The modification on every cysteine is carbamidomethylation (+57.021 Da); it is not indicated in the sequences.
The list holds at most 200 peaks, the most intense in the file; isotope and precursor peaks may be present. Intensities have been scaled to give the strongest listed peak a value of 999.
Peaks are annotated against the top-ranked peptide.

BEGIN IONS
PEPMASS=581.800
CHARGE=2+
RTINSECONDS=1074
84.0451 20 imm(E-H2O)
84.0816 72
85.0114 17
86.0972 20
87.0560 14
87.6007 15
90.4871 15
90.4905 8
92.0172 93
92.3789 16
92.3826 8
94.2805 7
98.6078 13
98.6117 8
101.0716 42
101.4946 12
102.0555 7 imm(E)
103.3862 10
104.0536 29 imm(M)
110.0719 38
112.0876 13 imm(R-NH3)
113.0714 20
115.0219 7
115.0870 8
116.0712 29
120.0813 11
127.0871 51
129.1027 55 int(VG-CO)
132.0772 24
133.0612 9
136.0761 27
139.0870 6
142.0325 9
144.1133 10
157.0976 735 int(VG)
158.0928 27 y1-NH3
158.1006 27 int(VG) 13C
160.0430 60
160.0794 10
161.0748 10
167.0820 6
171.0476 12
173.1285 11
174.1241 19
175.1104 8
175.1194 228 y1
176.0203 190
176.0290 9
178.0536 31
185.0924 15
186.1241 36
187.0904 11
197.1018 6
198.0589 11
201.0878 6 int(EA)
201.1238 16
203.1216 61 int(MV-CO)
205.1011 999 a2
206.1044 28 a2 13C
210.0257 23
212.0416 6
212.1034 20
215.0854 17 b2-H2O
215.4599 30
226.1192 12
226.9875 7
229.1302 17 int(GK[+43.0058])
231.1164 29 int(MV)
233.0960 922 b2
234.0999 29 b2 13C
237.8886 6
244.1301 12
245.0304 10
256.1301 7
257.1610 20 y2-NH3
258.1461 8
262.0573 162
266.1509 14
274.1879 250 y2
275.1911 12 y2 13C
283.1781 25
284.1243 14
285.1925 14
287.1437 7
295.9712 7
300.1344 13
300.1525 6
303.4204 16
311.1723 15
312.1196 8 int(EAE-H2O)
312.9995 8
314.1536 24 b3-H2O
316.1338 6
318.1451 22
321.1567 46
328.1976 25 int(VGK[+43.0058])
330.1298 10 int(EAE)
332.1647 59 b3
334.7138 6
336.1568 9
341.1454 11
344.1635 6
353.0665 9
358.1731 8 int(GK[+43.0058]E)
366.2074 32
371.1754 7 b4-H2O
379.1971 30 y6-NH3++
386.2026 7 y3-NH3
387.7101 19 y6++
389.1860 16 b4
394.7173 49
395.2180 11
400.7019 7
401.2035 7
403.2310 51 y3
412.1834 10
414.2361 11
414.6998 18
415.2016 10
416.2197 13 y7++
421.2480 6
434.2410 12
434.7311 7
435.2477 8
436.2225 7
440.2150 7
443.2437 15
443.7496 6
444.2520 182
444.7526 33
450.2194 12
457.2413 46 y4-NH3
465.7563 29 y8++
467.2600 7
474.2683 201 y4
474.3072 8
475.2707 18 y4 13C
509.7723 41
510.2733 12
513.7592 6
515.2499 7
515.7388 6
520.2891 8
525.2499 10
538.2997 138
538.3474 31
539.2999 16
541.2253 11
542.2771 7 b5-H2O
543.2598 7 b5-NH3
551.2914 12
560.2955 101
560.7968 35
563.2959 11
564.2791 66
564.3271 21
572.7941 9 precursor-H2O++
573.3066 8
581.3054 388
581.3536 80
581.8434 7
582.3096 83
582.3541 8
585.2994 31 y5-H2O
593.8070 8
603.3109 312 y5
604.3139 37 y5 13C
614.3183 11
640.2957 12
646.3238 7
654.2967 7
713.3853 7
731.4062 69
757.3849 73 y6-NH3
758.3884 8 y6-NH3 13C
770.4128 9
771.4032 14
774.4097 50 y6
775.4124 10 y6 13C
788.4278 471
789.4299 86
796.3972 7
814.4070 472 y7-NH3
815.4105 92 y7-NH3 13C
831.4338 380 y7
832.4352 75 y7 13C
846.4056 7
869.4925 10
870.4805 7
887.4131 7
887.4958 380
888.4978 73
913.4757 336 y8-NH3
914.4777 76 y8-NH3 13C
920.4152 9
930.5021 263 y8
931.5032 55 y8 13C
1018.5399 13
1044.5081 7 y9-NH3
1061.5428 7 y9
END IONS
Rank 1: TMVGK[+43.0058]EAEVR
Certainty: fairly high, 90%
Modifications: carbamylation on K5; Elemental formula: C47H83N15O17S; Explained intensity: 59%; Cleavages seen: 9 of 9; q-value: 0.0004; Protein match: Protease Do (degP, A0A0S4KWP4); Observed mass: 1161.585 Da; Residues the ladder does not order: none

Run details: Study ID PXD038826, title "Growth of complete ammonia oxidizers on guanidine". Organism(s): Candidatus Nitrospira inopinata. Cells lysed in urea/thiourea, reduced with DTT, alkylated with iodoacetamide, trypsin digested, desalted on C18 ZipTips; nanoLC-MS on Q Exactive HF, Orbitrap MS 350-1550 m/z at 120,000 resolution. The sample was digested using trypsin. MS/MS on Q Exactive HF, fragmentation by HCD.